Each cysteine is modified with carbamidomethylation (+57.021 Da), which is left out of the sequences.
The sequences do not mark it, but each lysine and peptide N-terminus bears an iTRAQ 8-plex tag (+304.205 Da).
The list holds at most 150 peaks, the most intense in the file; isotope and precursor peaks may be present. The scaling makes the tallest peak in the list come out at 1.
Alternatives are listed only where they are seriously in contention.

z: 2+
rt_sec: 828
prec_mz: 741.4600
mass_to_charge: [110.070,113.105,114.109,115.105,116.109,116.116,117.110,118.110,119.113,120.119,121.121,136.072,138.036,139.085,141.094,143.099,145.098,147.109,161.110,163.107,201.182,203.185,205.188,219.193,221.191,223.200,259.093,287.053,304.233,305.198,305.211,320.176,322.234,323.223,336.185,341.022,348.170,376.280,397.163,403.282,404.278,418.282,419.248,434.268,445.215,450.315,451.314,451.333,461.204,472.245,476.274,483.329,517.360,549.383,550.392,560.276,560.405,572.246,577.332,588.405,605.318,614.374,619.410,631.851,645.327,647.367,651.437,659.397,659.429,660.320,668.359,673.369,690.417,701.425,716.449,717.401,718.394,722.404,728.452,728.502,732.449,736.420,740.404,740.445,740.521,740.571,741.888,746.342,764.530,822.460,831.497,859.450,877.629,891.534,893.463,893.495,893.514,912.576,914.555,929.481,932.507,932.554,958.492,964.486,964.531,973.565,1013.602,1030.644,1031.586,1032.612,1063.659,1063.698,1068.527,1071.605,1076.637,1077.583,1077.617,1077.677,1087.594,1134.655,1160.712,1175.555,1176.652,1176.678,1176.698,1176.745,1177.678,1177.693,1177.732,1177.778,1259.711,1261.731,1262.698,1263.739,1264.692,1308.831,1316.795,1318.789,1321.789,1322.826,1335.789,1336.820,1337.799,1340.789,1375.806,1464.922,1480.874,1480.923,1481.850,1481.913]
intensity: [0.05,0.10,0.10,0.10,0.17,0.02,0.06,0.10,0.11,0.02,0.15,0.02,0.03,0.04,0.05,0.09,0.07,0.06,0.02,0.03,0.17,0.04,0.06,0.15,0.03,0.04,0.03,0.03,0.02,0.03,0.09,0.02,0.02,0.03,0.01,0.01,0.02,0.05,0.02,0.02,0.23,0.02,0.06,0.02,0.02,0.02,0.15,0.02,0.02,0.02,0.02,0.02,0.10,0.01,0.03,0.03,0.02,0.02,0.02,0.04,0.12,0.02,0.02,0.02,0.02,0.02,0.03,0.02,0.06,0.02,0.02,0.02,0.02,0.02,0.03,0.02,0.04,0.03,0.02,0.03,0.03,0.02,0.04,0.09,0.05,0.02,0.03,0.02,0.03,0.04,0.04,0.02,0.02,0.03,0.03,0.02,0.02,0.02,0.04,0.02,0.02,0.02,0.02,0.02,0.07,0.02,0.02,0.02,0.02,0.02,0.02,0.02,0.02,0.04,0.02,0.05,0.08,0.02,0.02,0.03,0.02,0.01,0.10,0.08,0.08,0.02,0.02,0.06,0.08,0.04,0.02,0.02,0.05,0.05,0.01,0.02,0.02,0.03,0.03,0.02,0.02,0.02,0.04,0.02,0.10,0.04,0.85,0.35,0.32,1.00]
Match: NGEILTVK
Certainty: fairly high
Error: -1.4 ppm
Matched intensity: 31%
Source protein: Agglutinin (Ahy_B09g099017, A0A444XSM6)
Residues: 202-209
Organism: Arachis hypogaea
Measured neutral mass: 1480.905 Da
Order taken from the database: none
Peak assignments:
tag reporter	113.105
tag reporter	114.109
tag reporter	115.105
tag reporter	116.109
tag reporter	116.116
tag reporter	117.110
tag reporter	118.110
tag reporter	119.113
tag reporter	120.119
tag reporter	121.121
tag ion	305.211
b1	419.248
y1	451.314
b2	476.274
y2	550.392
a3	577.332
b3	605.318
y3	651.437
b4	718.394
prec-H2O^2+	732.449
y4	764.530
b5	831.497
b7-H2O	1013.602
b7	1031.586
y7	1063.659
prec	1481.913

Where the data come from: Sample species: Arachis hypogaea. The sample: run type: fraction series; material: shell; extract: high-pH reversed-phase peptide fraction; itraq channels: mixed treatment conditions. Protease used: trypsin. Data were collected on TripleTOF 5600.